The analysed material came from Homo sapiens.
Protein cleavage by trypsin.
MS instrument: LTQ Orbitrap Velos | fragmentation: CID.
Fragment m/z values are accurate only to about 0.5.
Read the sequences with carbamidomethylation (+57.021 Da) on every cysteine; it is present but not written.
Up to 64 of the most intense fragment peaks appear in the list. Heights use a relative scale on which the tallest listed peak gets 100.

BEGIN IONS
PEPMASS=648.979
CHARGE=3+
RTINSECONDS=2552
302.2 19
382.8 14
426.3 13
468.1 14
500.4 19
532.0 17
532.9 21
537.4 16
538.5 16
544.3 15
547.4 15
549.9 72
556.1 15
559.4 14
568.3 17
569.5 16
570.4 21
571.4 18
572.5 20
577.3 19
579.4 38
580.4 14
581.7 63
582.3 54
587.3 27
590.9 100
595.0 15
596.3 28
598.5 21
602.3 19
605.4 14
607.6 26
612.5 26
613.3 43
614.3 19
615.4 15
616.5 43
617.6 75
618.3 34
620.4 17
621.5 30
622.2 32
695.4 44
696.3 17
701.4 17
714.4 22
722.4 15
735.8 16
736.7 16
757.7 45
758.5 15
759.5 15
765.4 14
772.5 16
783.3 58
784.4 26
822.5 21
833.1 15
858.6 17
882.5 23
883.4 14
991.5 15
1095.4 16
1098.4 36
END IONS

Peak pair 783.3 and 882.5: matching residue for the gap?
Delta = 99.2; match: valine (V) (residue mass 99.1).

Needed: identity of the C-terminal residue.
K, lysine.

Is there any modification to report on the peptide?
Yes, this peptide carries a heavy SILAC label on K6, oxidation on M16 and a heavy SILAC label on K17.

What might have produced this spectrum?
TDEEGK[Label:13C(6)15N(2)]DVPDHAVLEM[Oxidation]K[Label:13C(6)15N(2)] [99%]

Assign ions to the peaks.
581.7 = y10++; 783.3 = b7+; 757.7 = b14++; 616.5 = b11++; 784.4 = b7+ isotope; 882.5 = b8+; 714.4 = y6+; 822.5 = b15++; 302.2 = y2+; 701.4 = b13++; 532.0 = b5+ or y9++; 735.8 = y13++; 544.3 = y4+; 883.4 = b8+ isotope; 765.4 = b7-H2O+